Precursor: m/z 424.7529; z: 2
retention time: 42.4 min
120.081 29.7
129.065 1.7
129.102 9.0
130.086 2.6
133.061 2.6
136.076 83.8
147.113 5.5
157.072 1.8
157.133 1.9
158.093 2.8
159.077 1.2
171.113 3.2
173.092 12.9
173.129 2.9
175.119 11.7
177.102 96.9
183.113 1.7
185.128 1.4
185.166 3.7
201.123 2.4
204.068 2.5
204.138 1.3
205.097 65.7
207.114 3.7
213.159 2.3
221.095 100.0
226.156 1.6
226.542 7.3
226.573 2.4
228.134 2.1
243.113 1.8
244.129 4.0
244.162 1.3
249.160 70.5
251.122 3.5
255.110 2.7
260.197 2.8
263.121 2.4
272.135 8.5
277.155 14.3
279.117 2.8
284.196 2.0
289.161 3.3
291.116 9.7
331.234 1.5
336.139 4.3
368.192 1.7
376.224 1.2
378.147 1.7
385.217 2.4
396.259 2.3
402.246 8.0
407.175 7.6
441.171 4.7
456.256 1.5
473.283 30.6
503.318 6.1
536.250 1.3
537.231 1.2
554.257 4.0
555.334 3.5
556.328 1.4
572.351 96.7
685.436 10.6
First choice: YIVAINR
Est. probability: 99%
Calculated mass: 847.4916 Da
Error: -0.4 ppm
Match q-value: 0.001
Protein match: Glutamate dehydrogenase (CBS1_04315, A0ABX5QRC7)
Residues: 408-414
Measured neutral mass: 847.491 Da
Order taken from the database: none
Fragment assignments:
y5: 572.351
imm. Y: 136.076
a2: 249.160
y4: 473.283
b2: 277.155
y1: 175.119
y6: 685.436
y2-NH3: 272.135
y3: 402.246
int(IV-CO): 185.166
y2: 289.161
int(VA): 171.113
y1-NH3: 158.093
y3-NH3: 385.217
int(IV): 213.159
int(IN): 228.134
int(IVA): 284.196
int(AI-CO): 157.133
y4-NH3: 456.256
int(AI): 185.128
b3: 376.224

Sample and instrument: The sample under study is from Fervidobacterium changbaicum. The sample: strain: CBS-1; genome: CP026721. Proteins were subjected to digestion with trypsin. Instrument: Orbitrap Exploris 480.